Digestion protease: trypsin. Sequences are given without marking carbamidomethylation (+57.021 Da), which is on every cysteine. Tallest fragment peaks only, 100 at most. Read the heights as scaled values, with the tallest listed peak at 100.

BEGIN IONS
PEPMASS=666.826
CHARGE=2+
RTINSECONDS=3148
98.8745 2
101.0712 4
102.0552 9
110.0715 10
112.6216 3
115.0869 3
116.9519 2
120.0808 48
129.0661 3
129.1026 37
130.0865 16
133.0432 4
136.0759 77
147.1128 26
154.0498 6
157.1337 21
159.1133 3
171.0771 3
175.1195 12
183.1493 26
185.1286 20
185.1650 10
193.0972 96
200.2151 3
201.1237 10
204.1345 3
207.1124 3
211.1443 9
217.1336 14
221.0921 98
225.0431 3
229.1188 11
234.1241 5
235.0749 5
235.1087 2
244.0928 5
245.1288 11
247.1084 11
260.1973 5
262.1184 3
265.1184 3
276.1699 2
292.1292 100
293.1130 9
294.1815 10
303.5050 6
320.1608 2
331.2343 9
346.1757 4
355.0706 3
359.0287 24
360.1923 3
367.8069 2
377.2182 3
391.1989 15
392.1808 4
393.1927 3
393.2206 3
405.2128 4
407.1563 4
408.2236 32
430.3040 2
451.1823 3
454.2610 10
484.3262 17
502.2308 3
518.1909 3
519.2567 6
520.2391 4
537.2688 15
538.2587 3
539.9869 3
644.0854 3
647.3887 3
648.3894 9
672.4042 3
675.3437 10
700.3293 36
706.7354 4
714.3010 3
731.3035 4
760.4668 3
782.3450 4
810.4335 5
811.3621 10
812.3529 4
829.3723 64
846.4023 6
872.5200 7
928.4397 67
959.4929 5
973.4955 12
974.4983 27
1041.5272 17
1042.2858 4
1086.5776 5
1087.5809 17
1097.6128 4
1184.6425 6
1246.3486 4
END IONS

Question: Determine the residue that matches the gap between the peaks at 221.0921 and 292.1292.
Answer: Gap of 71.0371 observed, consistent with residue mass 71.0371 for alanine (A).

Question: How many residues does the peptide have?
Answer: 11 residues in total.

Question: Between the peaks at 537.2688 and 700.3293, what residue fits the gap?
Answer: The residue matching the gap of 163.0605 is tyrosine (Y), residue mass 163.0633.

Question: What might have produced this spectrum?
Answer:
1) GYALVEYENFK: high

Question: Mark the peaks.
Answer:
- Imm-E, 102.0552
- Imm-F, 120.0808
- y1-H2O+, 129.1026
- y1-NH3+, 130.0865
- Imm-Y, 136.0759
- y1+, 147.1128
- internal AL-CO, 157.1337
- internal AL, 185.1286
- a2+, 193.0972
- internal VE-CO, 201.1237
- internal YA-CO, 207.1124
- b2+, 221.0921
- internal VE, 229.1188
- internal NF-CO, 234.1241
- internal YA, 235.1087
- internal EN, 244.0928
- internal NF, 262.1184
- internal EY-CO, 265.1184
- y2-H2O+, 276.1699
- b3+, 292.1292
- internal EY, 293.1130
- y2+, 294.1815
- a4+, 377.2182
- y3-NH3+, 391.1989
- internal VEY, 392.1808
- b4+, 405.2128
- internal YEN, 407.1563
- y3+, 408.2236
- y4-H2O+, 519.2567
- y4-NH3+, 520.2391
- y4+, 537.2688
- y5+, 700.3293
- y6-H2O+, 811.3621
- y6-NH3+, 812.3529
- y6+, 829.3723
- y7+, 928.4397
- y8+, 1041.5272

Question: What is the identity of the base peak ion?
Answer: At m/z 292.1292 the ion is b3+, which denotes the first 3 residues (GYA), charge 1+.

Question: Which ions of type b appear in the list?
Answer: b2, b3 and b4.

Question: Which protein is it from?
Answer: RNA-binding protein 8A (G4VF55), residues 79 to 89.

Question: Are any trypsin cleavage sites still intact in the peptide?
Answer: None present.